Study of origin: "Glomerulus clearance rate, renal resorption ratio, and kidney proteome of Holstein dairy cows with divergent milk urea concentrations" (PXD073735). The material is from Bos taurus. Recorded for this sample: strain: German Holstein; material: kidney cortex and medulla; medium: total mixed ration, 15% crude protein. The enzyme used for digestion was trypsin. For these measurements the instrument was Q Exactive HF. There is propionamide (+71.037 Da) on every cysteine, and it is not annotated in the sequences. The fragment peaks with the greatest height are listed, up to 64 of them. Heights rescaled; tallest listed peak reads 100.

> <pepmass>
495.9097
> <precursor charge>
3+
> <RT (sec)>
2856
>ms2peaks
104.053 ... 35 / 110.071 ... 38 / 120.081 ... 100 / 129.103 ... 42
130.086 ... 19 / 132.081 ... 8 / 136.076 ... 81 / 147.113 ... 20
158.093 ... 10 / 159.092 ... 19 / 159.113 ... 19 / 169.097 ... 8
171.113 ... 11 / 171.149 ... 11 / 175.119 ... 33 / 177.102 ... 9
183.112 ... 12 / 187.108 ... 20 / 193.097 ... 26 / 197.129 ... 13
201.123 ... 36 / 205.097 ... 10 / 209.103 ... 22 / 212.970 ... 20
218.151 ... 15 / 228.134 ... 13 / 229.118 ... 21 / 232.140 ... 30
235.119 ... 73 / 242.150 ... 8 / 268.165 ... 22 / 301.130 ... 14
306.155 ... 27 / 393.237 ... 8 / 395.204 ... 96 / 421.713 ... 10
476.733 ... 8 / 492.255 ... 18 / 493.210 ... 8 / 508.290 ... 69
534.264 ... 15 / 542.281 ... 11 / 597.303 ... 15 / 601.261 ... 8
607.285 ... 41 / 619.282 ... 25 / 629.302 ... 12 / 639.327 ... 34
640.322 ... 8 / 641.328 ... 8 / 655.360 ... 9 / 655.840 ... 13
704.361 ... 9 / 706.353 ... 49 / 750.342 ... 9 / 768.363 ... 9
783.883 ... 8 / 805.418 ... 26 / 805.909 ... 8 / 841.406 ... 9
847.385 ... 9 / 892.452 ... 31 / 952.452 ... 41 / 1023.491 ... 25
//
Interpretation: IDPHAPSEMLYGR
Probability correct: 99%
Alternative assignments: nothing close
Elemental formula: C65H100N18O20S; Calculated mass: 1484.7082 Da; Mass error: -0.6 ppm; Backbone bonds with an ion: 9 of 12; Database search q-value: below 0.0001; Organism: Bos taurus
Peak identities: 104.05 (immonium M), 110.07 (immonium H), 136.08 (immonium Y), 158.09 (y1-NH3+), 169.10 (internal AP), 175.12 (y1+), 201.12 (a2+), 209.10 (internal HA), 229.12 (b2+), 232.14 (y2+), 235.12 (internal PH), 306.16 (internal PHA), 395.20 (y3+), 476.73 (y8++), 508.29 (y4+), 534.26 (b5+), 619.28 (internal PHAPSE), 629.30 (y11++), 639.33 (y5+), 768.36 (y6+), 847.39 (b8+), 952.45 (y8+), 1023.49 (y9+)